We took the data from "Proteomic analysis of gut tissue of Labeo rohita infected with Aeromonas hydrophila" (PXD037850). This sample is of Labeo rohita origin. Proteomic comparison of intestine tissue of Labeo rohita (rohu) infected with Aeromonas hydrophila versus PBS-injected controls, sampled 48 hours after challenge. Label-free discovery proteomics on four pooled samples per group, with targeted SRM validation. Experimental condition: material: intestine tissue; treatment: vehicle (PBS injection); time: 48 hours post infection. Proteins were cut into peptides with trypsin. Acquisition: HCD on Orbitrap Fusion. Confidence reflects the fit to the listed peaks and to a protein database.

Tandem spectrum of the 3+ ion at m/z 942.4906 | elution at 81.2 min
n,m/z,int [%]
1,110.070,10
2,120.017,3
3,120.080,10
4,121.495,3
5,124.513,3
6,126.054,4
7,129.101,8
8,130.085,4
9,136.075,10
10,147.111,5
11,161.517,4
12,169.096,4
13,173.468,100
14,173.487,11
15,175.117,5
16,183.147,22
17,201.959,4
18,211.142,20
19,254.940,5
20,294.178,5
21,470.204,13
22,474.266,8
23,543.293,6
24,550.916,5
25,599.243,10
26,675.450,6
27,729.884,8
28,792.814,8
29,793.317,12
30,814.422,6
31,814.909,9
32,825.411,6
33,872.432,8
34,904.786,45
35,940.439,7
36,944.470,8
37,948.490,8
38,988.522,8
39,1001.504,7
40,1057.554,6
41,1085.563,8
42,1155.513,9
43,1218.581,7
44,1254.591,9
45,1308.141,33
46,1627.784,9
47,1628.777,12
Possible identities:
1. IPPAVNQVELHPYLVQSDLIEYC[Carbamidomethyl]K - 0.90
Theoretical neutral mass: 2824.4470 Da
Intensity explained: 49%
Bond coverage: 12 of 23
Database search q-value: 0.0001
Protein: Tyrosine aminotransferase (ROHU_022038, A0A498MY15)
Location: 1037-1060
Measured neutral mass: 2824.450 Da
Annotated peaks: 110.070 is immonium H; 129.101 is y1-H2O; 130.085 is y1-NH3; 136.075 is immonium Y; 147.111 is y1; 183.147 is a2; 211.142 is b2; 470.204 is y3; 599.243 is y4; 729.884 is b13²⁺; 825.411 is y6; 872.432 is y22³⁺; 904.786 is y23³⁺; 940.439 is y7; 1057.554 is b19²⁺; 1155.513 is y9; 1254.591 is y10; 1308.141 is y22²⁺; 1627.784 is y13; 1628.777 is y13 isotope